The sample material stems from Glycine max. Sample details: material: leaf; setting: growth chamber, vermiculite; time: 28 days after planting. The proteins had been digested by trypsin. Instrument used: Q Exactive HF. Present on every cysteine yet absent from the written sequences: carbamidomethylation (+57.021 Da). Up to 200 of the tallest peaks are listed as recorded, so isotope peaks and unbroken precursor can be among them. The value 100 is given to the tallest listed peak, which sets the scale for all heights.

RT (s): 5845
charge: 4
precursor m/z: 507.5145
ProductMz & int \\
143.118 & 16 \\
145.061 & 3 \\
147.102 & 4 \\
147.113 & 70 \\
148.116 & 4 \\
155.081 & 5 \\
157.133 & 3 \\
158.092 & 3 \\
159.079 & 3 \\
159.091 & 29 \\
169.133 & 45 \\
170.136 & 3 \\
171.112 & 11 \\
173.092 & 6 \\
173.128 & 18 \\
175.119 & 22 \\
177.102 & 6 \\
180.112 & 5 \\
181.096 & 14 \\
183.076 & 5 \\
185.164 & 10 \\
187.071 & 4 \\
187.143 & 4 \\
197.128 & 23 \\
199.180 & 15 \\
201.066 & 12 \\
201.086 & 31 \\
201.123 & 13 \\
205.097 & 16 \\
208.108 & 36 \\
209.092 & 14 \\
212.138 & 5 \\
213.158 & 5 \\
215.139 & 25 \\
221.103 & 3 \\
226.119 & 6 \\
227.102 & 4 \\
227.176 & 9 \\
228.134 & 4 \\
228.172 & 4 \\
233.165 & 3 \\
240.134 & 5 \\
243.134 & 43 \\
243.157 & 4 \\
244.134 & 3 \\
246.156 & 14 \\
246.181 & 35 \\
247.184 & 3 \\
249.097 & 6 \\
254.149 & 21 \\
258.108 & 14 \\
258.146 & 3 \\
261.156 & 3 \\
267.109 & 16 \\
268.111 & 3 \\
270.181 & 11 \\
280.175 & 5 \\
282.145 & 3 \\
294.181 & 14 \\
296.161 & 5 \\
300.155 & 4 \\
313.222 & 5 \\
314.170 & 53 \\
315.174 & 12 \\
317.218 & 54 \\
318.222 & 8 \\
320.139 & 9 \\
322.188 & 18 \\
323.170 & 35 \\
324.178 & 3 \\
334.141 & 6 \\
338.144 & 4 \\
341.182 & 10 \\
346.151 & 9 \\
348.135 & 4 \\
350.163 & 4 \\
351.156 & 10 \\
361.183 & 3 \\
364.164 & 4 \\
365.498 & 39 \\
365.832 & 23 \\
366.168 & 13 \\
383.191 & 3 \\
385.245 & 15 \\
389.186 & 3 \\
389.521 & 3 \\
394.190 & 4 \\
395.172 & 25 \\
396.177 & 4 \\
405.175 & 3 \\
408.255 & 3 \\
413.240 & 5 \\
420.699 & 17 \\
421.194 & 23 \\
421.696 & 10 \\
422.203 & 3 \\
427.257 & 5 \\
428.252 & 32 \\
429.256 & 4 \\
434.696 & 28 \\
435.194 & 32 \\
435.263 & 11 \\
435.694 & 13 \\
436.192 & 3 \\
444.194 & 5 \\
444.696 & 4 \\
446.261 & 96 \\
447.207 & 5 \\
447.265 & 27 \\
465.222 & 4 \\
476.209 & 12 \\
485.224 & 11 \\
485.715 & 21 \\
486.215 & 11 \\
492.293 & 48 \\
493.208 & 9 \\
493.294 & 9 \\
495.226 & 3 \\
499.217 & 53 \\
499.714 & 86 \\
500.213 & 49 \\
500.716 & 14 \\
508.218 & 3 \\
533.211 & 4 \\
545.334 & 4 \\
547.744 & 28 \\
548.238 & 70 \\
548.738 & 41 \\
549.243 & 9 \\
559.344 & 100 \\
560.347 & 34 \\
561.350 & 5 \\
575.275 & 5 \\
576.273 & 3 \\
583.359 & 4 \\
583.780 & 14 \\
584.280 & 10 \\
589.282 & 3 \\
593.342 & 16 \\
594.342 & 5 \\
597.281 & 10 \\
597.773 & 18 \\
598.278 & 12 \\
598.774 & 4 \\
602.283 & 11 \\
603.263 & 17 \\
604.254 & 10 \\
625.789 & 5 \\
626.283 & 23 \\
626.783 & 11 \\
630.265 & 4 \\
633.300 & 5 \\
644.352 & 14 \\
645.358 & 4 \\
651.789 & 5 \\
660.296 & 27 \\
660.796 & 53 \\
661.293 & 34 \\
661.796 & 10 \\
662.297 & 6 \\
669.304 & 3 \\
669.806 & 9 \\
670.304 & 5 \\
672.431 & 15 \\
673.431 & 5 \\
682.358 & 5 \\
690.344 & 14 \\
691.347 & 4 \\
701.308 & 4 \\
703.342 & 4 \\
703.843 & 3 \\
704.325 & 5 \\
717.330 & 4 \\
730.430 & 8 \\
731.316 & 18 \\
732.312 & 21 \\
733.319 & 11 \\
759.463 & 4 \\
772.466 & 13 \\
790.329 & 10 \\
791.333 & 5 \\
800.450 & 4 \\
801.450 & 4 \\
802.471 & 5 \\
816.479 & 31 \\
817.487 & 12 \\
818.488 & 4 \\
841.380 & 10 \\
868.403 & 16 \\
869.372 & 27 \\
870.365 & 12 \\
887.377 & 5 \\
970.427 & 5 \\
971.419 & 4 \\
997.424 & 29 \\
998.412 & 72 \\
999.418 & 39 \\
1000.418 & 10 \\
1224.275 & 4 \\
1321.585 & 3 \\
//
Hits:
1. QPWAHEHEPVGSLLEAVK - highly likely
Mods: none
Molecular formula: C92H139N25O27
Calculated monoisotopic mass: 2026.0272 Da
Mass error: +0.8 ppm
Bonds covered: 9 of 17
Measured neutral mass: 2026.029 Da
Residues the ladder does not order: Q1-P2, W3-V10
Identified fragments: 559.344 [y5] | 446.261 [y4] | 499.714 [b8-NH3++] | 998.412 [b8-NH3] | 548.238 [b9-NH3++] | 147.113 [y1] | 317.218 [y3] | 314.170 [internal-LEA] | 499.217 [b8-H2O++] | 500.213 [b8-NH3++ isotope] | 169.133 [internal-PV-CO] | 243.134 [internal-LE] | 548.738 [b9-NH3++ isotope] | 999.418 [b8-NH3 isotope] | 208.108 [b2-H2O] | 246.181 [y2] | 560.347 [y5 isotope] | 428.252 [y4-H2O] | 201.086 [internal-EA] | 816.479 [y8] | 997.424 [b8-H2O] | 159.091 [immonium W] | 547.744 [b9-H2O++] | 434.696 [b7-H2O++] | 447.265 [y4 isotope] | 869.372 [b7-NH3] | 395.172 [b3-NH3] | 215.139 [internal-LE-CO] | 197.128 [internal-PV] | 626.283 [b11-NH3++] | 254.149 [internal-PVG] | 732.312 [b6-NH3] | 597.773 [b10-NH3++] | 173.128 [internal-SL-CO] | 603.263 [b5-NH3] | 267.109 [internal-HE] | 143.118 [internal-AV-CO] | 199.180 [internal-LL-CO] | 672.431 [y6] | 500.716 [b8-NH3++ 2nd isotope] | 209.092 [b2-NH3] | 201.123 [internal-SL] | 598.278 [b10-NH3++ isotope] | 315.174 [internal-LEA isotope] | 817.487 [y8 isotope] | 626.783 [b11-NH3++ isotope] | 733.319 [b6-NH3 isotope] | 602.283 [b5-H2O] | 171.112 [internal-AV] | 341.182 [internal-PVGS] | 597.281 [b10-H2O++] | 1000.418 [b8-NH3 2nd isotope] | 227.176 [internal-LL] | 549.243 [b9-NH3++ 2nd isotope] | 346.151 [internal-HEP-H2O] | 318.222 [y3 isotope] | 226.119 [b2] | 173.092 [internal-EA-CO] | 249.097 [internal-HE-H2O] | 296.161 [internal-LEA-H2O] | 240.134 [internal-GSL-H2O] | 427.257 [internal-LLEA] | 561.350 [y5 2nd isotope] | 280.175 [y5++] | 673.431 [y6 isotope] | 413.240 [internal-LEAV] | 625.789 [b11-H2O++] | 183.076 [internal-EA-H2O] | 148.116 [y1 isotope] | 465.222 [b4-H2O] | 759.463 [y7] | 818.488 [y8 2nd isotope] | 429.256 [y4-H2O isotope] | 300.155 [internal-EAV] | 396.177 [b3-NH3 isotope] | 394.190 [b3-H2O] | 364.164 [internal-HEP] | 228.172 [y2-H2O] | 338.144 [internal-AHE] | 227.102 [internal-EP] | 533.211 [internal-HEHE] | 170.136 [internal-PV-CO isotope] | 669.304 [b12-H2O++] | 247.184 [y2 isotope] | 258.146 [internal-GSL] | 268.111 [internal-HE isotope] | 383.191 [internal-EPVG] | 282.145 [internal-EAV-H2O] | 145.061 [internal-GS]